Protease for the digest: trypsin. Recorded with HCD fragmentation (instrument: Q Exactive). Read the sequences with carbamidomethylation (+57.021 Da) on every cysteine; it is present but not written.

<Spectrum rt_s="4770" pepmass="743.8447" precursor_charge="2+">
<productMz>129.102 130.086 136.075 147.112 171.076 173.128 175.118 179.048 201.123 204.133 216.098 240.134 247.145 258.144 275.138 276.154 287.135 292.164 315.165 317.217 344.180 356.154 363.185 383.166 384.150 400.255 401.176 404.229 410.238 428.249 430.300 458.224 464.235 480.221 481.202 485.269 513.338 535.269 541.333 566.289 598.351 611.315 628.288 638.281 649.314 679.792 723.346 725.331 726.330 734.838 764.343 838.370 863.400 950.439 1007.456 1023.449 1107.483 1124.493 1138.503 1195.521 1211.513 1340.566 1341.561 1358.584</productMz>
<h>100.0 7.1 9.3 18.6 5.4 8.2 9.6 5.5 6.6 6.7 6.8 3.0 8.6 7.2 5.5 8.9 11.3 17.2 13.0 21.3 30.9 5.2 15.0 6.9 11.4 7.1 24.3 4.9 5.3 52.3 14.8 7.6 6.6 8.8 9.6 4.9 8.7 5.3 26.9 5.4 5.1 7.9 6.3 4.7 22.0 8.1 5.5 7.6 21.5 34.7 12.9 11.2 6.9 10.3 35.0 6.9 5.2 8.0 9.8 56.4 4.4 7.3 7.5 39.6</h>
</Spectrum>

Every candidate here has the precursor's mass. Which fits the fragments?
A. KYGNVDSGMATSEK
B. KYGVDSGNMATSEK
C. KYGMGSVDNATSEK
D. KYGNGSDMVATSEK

(C)

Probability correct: 99%
Peak assignments:
  129.10 y1-H2O
  130.09 y1-NH3
  136.08 Imm-Y
  147.11 y1
  258.14 y2-H2O
  275.14 b2-NH3
  276.15 y2
  287.14 NAT internal
  292.16 b2
  363.19 y3
  464.24 y4
  480.22 b4
  535.27 y5
  649.31 y6
  679.79 y13^2
  723.35 b7
  734.84 precursor-H2O^2
  764.34 y7
  838.37 b8
  863.40 y8
  950.44 y9
  1007.46 y10
  1023.45 b10
  1107.48 b11-NH3
  1124.49 b11
  1138.50 y11
  1195.52 y12
  1211.51 b12
  1340.57 b13
  1341.56 y13-NH3
  1358.58 y13